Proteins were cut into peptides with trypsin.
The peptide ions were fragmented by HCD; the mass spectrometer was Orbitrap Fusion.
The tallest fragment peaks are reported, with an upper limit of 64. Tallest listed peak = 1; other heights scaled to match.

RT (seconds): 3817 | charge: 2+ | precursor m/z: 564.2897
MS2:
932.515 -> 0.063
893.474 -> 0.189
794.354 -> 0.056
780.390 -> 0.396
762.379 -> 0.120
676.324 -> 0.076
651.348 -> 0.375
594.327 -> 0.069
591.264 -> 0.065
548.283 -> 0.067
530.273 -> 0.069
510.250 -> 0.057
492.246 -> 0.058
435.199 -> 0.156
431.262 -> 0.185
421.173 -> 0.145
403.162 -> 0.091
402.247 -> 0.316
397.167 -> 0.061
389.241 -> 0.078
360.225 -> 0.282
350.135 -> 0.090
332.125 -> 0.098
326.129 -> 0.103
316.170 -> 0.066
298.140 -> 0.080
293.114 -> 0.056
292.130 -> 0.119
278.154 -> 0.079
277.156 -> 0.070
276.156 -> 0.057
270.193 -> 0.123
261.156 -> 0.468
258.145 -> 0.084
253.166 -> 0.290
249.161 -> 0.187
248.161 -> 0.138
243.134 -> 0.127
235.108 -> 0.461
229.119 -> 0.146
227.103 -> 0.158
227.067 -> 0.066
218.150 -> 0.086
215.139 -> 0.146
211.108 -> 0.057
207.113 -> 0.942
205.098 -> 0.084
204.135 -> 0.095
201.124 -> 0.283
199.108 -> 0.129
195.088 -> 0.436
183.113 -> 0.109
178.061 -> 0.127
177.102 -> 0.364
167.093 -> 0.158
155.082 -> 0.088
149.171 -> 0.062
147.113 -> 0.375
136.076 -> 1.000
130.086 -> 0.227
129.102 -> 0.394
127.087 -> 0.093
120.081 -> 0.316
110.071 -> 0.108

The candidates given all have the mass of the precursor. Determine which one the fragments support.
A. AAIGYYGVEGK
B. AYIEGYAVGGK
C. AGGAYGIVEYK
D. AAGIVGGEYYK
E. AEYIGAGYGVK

Result: B, AYIEGYAVGGK. Matched fragment ions of the b and y series: 2 for A, 10 for B, 1 for C, 1 for D and 3 for E.

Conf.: 99%
Peak assignments:
  129.10 y1-H2O
  130.09 y1-NH3
  136.08 imm. Y
  147.11 y1
  204.14 y2
  207.11 a2
  215.14 int(IE-CO)
  235.11 b2
  243.13 int(IE)
  249.16 int(YI-CO)
  261.16 y3
  277.16 int(YI)
  292.13 int(GYA)
  332.13 int(EGY-H2O)
  350.14 int(EGY)
  360.23 y4
  421.17 int(EGYA)
  431.26 y5
  594.33 y6
  651.35 y7
  762.38 y8-H2O
  780.39 y8
  893.47 y9